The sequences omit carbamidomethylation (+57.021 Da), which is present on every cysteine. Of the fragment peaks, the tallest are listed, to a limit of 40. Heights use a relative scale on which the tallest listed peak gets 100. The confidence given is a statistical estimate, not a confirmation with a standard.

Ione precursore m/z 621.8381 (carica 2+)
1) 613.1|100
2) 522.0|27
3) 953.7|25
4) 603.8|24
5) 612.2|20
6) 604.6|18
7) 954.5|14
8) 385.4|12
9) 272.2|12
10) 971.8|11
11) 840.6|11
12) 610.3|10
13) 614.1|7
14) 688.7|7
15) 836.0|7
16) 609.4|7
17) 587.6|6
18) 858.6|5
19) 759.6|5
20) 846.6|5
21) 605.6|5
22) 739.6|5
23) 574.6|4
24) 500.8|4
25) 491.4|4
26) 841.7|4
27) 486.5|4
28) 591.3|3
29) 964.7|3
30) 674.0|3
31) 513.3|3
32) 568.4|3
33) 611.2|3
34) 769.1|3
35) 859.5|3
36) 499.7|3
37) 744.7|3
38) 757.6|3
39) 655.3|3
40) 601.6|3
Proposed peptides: {"[Acetyl]-GTPVSATTTLPR": "99%"}
PTMs: acetylation on the N-terminus
Calculated monoisotopic mass: 1241.6616 Da
Precursor error: +0.1 ppm
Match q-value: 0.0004
Order not fixed by the main ion series: G1-T2, P3-V4, A6-T7, P11-R12
Fragment ions:
1) 613.1|100 "p-H2O++"
2) 522.0|27 "y(10)++"
3) 953.7|25 "b(10)-H2O"
4) 603.8|24 "n/a"
5) 612.2|20 "n/a"
6) 604.6|18 "n/a"
7) 954.5|14 "b(10)-H2O isotope"
8) 385.4|12 "y(3)"
9) 272.2|12 "y(2)"
10) 971.8|11 "b(10)"
11) 840.6|11 "b(9)-H2O"
12) 610.3|10 "n/a"
13) 614.1|7 "n/a"
14) 688.7|7 "n/a"
15) 836.0|7 "n/a"
16) 609.4|7 "n/a"
17) 587.6|6 "y(5)"
18) 858.6|5 "b(9)"
19) 759.6|5 "y(7)"
20) 846.6|5 "y(8)"
21) 605.6|5 "n/a"
22) 739.6|5 "b(8)-H2O"
23) 574.6|4 "n/a"
24) 500.8|4 "n/a"
25) 491.4|4 "n/a"
26) 841.7|4 "b(9)-H2O isotope"
27) 486.5|4 "y(4)"
28) 591.3|3 "n/a"
29) 964.7|3 "n/a"
30) 674.0|3 "n/a"
31) 513.3|3 "n/a"
32) 568.4|3 "n/a"
33) 611.2|3 "n/a"
34) 769.1|3 "n/a"
35) 859.5|3 "b(9) isotope"
36) 499.7|3 "n/a"
37) 744.7|3 "n/a"
38) 757.6|3 "b(8)"
39) 655.3|3 "n/a"
40) 601.6|3 "n/a"

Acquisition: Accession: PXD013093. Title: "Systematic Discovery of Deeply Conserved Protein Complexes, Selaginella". The sample derives from Selaginella moellendorffii. Recorded for this sample: run type: fraction series; material: green tissue; extract: native protein extract, size exclusion chromatography; fraction: SEC fraction 33. Proteins were subjected to digestion with trypsin. The instrument was Orbitrap Fusion Lumos. Fragment masses are of low resolution, good to about 0.5 m/z.